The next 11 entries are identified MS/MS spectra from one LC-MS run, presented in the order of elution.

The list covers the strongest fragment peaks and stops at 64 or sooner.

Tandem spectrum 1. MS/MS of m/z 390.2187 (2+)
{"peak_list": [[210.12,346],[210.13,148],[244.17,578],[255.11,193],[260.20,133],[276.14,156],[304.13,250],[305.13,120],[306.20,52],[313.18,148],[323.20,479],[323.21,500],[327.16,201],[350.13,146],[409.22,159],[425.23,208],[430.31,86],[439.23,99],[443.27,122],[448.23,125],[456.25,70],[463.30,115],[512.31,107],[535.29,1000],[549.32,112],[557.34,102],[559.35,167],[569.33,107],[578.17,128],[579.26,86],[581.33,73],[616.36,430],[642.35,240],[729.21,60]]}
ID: YGEAVLK
Probability: 90%
PTMs: none
Formula: C36H58N8O11
Protein's organism: Caulobacter vibrioides
Identified fragments: 260.20: y(2) | 430.31: y(4) | 559.35: y(5) | 616.36: y(6) | 350.13: b(3)

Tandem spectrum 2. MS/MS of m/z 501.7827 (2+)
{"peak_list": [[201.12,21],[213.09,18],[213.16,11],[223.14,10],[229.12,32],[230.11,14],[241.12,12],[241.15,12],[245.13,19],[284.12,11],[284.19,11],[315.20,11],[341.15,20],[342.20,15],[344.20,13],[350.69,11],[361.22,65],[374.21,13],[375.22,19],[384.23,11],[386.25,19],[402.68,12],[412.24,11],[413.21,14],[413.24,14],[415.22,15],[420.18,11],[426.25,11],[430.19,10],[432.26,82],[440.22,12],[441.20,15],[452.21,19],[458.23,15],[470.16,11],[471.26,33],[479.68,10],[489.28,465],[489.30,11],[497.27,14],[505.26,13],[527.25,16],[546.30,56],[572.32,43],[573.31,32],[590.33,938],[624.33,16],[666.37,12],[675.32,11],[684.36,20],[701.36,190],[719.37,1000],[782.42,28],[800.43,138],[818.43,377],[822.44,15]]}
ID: ALVETGAVSR
Probability: 99%
PTMs: none
Formula: C42H75N13O15
Protein's organism: Caulobacter vibrioides
Identified fragments: 361.22: y(3) | 432.26: y(4) | 489.28: y(5) | 590.33: y(6) | 719.37: y(7) | 818.43: y(8) | 284.19: b(3) | 413.24: b(4) | 344.20: y(3)-NH3 | 471.26: y(5)-H2O | 572.32: y(6)-H2O | 573.31: y(6)-NH3 | 701.36: y(7)-H2O | 800.43: y(8)-H2O | 624.33: b(7)-H2O | 201.12: int. VE-CO | 213.16: int. LV | 229.12: int. VE | 230.11: int. TGA | 342.20: int. LVE

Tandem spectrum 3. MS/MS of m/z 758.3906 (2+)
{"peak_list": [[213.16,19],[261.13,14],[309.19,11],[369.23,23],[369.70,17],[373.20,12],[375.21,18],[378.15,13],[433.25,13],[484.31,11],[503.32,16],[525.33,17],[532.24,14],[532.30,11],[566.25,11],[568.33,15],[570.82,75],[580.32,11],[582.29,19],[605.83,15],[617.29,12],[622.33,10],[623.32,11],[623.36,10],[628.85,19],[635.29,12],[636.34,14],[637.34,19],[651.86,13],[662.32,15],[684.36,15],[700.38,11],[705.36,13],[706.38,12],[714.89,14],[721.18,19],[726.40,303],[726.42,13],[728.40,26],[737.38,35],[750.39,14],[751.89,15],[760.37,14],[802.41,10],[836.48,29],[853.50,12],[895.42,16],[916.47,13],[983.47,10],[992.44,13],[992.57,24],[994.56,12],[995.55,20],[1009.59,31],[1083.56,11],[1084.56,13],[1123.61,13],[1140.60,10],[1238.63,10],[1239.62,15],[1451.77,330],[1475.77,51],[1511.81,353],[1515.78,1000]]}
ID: LM[+15.9949]DMGVTINRPPR
Probability: 90%
PTMs: oxidation on M2
Formula: C63H110N20O19S2
Protein's organism: Caulobacter vibrioides
Identified fragments: 369.23: y(3) | 525.33: y(4) | 853.50: y(7) | 1009.59: y(9) | 570.82: y(10)(2+) | 261.13: b(2) | 622.33: y(5)-NH3 | 836.48: y(7)-NH3 | 992.57: y(9)-NH3 | 1123.61: y(10)-NH3 | 1238.63: y(11)-NH3 | 1083.56: b(10)-CH4SO | 726.40: precursor-CH4SO(2+) | 1515.78: precursor | 1084.56: b(10)-CH4SO M+1 | 1239.62: y(11)-NH3 M+1

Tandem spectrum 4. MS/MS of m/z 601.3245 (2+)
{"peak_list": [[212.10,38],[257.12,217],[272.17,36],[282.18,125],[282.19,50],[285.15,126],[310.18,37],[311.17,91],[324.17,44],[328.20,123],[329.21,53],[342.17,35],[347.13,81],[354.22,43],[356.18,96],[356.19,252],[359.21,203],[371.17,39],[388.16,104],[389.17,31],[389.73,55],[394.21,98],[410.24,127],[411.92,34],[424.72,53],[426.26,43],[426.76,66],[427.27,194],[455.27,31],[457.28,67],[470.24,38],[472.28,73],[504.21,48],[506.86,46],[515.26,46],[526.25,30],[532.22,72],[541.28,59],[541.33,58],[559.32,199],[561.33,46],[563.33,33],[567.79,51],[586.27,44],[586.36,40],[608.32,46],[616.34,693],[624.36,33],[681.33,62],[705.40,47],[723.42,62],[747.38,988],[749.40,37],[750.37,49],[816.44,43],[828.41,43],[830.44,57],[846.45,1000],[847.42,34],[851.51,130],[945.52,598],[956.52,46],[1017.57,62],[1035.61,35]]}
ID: GGAAVVMGSLSPR
Probability: 99%
PTMs: none
Formula: C50H88N16O16S
Protein's organism: Caulobacter vibrioides
Identified fragments: 272.17: y(2) | 359.21: y(3) | 472.28: y(4) | 559.32: y(5) | 616.34: y(6) | 747.38: y(7) | 846.45: y(8) | 945.52: y(9) | 257.12: b(4) | 356.19: b(5) | 455.27: b(6) | 342.17: y(3)-NH3 | 328.20: a(5) | 427.27: a(6)

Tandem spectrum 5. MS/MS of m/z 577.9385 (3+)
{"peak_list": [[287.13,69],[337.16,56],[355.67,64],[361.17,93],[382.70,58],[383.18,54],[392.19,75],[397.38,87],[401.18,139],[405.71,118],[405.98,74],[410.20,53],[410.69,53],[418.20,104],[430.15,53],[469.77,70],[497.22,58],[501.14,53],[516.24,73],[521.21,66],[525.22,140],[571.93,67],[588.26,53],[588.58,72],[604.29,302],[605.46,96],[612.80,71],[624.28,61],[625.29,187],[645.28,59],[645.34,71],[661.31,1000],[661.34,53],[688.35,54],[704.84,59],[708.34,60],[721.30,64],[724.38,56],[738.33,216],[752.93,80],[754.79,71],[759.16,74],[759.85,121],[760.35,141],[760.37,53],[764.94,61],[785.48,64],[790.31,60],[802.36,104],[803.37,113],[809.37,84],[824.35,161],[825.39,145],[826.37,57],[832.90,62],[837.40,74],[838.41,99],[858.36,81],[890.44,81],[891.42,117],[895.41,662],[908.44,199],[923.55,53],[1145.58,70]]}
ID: NVGGHSWVAYGWNER
Probability: 99%
PTMs: none
Formula: C78H106N24O22
Protein's organism: Caulobacter vibrioides
Identified fragments: 418.20: y(3) | 604.29: y(4) | 661.31: y(5) | 824.35: y(6) | 895.41: y(7) | 759.85: y(13)(2+) | 809.37: y(14)(2+) | 738.33: b(7) | 837.40: b(8) | 908.44: b(9) | 401.18: y(3)-NH3 | 625.29: y(10)-H2O(2+) | 721.30: b(7)-NH3 | 410.20: b(8)-H2O(2+) | 410.69: b(8)-NH3(2+) | 890.44: b(9)-H2O | 891.42: b(9)-NH3 | 571.93: precursor-H2O(3+) | 521.21: int. YGWN | 760.35: y(13)(2+) M+1

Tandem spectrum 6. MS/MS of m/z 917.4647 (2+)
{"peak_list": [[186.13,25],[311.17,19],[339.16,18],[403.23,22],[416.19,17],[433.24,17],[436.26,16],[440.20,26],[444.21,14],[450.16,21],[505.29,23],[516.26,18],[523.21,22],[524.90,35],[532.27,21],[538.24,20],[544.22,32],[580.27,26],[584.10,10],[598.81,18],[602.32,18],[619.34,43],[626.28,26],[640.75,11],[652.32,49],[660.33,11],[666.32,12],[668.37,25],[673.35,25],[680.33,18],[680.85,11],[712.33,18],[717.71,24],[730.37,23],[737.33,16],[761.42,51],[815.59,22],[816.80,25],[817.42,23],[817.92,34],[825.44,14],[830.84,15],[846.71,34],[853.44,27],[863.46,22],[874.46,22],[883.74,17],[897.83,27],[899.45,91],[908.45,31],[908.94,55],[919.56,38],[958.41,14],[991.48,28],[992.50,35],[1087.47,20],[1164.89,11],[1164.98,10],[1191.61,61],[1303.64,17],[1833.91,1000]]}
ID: EAGVSAQSLETAANAMRK
Probability: 90%
PTMs: none
Formula: C74H128N24O28S
Protein's organism: Caulobacter vibrioides
Identified fragments: 505.29: y(4) | 619.34: y(5) | 761.42: y(7) | 991.48: y(9) | 1191.61: y(11) | 660.33: y(12)(2+) | 817.42: y(16)(2+) | 444.21: b(5) | 602.32: y(5)-NH3 | 673.35: y(6)-NH3 | 730.37: y(14)-H2O(2+) | 339.16: b(4)-H2O | 626.28: b(7)-NH3 | 712.33: b(8)-H2O | 908.45: precursor-H2O(2+) | 908.94: precursor-NH3(2+) | 1833.91: precursor

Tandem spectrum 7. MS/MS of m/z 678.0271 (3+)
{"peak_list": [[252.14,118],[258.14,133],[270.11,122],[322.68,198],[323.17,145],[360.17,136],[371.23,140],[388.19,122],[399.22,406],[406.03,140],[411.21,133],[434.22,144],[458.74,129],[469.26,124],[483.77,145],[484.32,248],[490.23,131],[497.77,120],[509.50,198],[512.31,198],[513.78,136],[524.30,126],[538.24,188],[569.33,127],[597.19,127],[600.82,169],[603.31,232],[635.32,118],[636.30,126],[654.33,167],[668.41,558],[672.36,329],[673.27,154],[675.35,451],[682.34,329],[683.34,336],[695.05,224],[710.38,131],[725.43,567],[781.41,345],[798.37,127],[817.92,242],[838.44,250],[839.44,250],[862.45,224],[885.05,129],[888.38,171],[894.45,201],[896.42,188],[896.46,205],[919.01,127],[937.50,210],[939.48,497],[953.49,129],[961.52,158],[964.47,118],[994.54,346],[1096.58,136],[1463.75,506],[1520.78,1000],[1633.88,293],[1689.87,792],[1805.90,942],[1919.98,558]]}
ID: IIDGLGPDGVSAVSYEVGKR
Probability: 90%
PTMs: none
Formula: C89H146N24O30
Protein's organism: Caulobacter vibrioides
Identified fragments: 469.26: y(8)(2+) | 1463.75: y(14) | 1520.78: y(15) | 1633.88: y(16) | 1805.90: y(18) | 399.22: b(4) | 512.31: b(5) | 569.33: b(6) | 781.41: b(8) | 838.44: b(9) | 937.50: b(10) | 411.21: y(7)-NH3(2+) | 675.35: y(13)-NH3(2+) | 894.45: y(18)-H2O(2+) | 371.23: a(4) | 672.36: precursor-NH3(3+) | 839.44: b(9) M+1

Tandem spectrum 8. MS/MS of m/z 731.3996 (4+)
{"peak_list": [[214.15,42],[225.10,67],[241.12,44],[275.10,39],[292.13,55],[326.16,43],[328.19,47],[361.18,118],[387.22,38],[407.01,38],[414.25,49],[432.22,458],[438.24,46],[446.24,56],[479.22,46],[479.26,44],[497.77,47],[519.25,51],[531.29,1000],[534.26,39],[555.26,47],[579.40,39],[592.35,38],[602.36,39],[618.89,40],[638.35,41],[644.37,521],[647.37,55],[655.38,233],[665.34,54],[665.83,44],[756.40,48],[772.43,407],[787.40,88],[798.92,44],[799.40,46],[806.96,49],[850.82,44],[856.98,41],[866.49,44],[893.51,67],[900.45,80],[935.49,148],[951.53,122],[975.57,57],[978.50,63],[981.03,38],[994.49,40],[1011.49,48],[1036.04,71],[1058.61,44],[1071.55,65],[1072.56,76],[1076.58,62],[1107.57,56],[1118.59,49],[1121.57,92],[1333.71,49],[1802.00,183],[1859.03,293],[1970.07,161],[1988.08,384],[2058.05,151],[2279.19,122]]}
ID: EKGVLQPILVRPSPDTAGEYQIVAGER
Probability: 90%
PTMs: none
Formula: C129H212N36O41
Protein's organism: Caulobacter vibrioides
Identified fragments: 361.18: y(3) | 432.22: y(4) | 531.29: y(5) | 644.37: y(6) | 772.43: y(7) | 935.49: y(8) | 2058.05: y(19) | 655.38: b(6) | 328.19: b(6)(2+) | 1802.00: b(17) | 1859.03: b(18) | 1988.08: b(19) | 2279.19: b(21) | 241.12: b(2)-NH3 | 638.35: b(6)-NH3 | 1970.07: b(19)-H2O | 534.26: int. EYQI

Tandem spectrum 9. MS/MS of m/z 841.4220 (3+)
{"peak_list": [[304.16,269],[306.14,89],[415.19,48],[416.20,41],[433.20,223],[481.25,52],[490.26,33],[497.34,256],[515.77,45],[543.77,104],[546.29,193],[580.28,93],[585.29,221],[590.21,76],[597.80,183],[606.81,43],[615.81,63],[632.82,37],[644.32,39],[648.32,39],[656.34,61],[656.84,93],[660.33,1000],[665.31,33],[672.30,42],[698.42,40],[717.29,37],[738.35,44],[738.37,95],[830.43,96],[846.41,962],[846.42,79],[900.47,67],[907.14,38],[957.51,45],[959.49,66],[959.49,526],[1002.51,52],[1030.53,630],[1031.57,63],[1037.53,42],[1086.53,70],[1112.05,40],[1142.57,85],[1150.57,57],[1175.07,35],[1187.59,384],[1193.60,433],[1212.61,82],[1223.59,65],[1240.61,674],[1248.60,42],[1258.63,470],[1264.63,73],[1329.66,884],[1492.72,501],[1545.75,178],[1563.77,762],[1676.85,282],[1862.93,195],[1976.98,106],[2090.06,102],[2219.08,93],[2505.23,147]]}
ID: KGVLVSNSDGETAAYALWNLEER
Probability: 99%
PTMs: none
Formula: C110H172N30O38
Protein's organism: Caulobacter vibrioides
Identified fragments: 304.16: y(2) | 433.20: y(3) | 546.29: y(4) | 660.33: y(5) | 846.41: y(6) | 959.49: y(7) | 1030.53: y(8) | 515.77: y(8)(2+) | 1193.60: y(9) | 1264.63: y(10) | 632.82: y(10)(2+) | 497.34: b(5) | 698.42: b(7) | 900.47: b(9) | 957.51: b(10) | 1086.53: b(11) | 543.77: b(11)(2+) | 1187.59: b(12) | 1258.63: b(13) | 1329.66: b(14) | 1492.72: b(15) | 1563.77: b(16) | 1676.85: b(17) | 1862.93: b(18) | 1976.98: b(19) | 2090.06: b(20) | 2219.08: b(21) | 415.19: y(3)-H2O | 585.29: b(12)-H2O(2+) | 1240.61: b(13)-H2O | 1545.75: b(16)-H2O | 306.14: int. AAY

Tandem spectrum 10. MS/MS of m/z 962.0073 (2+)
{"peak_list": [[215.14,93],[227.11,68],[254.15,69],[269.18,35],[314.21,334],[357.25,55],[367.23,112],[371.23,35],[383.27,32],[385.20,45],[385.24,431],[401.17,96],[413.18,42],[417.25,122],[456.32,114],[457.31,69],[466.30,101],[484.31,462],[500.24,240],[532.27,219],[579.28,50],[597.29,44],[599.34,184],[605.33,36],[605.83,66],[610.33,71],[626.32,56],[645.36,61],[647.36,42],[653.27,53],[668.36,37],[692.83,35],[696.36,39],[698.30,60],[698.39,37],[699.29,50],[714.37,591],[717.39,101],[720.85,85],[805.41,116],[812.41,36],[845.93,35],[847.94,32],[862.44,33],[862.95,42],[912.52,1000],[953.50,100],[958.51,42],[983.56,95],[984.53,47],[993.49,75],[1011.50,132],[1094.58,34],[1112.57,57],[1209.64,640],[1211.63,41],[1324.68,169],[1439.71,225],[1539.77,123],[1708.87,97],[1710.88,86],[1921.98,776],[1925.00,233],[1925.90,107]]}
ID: TLVAVDDPEAPVALDELR
Probability: 99%
PTMs: none
Formula: C84H139N21O30
Protein's organism: Caulobacter vibrioides
Identified fragments: 532.27: y(4) | 645.36: y(5) | 912.52: y(8) | 983.56: y(9) | 1209.64: y(11) | 605.33: y(11)(2+) | 1324.68: y(12) | 1439.71: y(13) | 805.41: y(15)(2+) | 1708.87: y(16) | 215.14: b(2) | 314.21: b(3) | 385.24: b(4) | 484.31: b(5) | 599.34: b(6) | 714.37: b(7) | 1011.50: b(10) | 698.39: y(6)-H2O | 1094.58: y(10)-H2O | 845.93: y(16)-H2O(2+) | 367.23: b(4)-H2O | 466.30: b(5)-H2O | 696.36: b(7)-H2O | 993.49: b(10)-H2O | 357.25: a(4) | 456.32: a(5) | 953.50: precursor-NH3(2+) | 383.27: int. LVAV | 401.17: int. AVDD

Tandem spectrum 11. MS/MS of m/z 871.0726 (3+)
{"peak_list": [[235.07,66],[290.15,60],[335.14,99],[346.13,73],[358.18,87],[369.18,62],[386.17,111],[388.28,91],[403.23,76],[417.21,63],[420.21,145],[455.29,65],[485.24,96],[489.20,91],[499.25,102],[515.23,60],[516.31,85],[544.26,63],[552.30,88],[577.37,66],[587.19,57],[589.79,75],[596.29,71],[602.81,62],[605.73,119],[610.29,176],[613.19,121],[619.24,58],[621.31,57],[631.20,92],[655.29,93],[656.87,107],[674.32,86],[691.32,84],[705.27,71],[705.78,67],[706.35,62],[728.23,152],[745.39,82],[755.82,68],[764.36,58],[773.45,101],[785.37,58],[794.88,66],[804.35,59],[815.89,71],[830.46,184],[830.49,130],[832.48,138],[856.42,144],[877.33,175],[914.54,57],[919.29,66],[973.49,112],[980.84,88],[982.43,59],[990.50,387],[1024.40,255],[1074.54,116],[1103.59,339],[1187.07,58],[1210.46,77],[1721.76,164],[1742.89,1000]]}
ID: EEC[+57.0215]ETDLFGEQAVLC[+57.0215]GGTVELVR
Probability: 90%
PTMs: carbamidomethylation on C3 and carbamidomethylation on C15
Formula: C109H175N29O41S2
Protein's organism: Caulobacter vibrioides
Identified fragments: 516.31: y(4) | 773.45: y(7) | 830.46: y(8) | 990.50: y(9) | 1103.59: y(10) | 552.30: y(10)(2+) | 877.33: b(7) | 1024.40: b(8) | 1210.46: b(10) | 973.49: y(9)-NH3 | 631.20: b(5)-H2O | 386.17: int. GEQA

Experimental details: Source species: Caulobacter vibrioides NA1000. Sample conditions: strain: NA1000; material: whole cells. Enzyme used for proteolysis: trypsin. Data acquired on timsTOF Pro.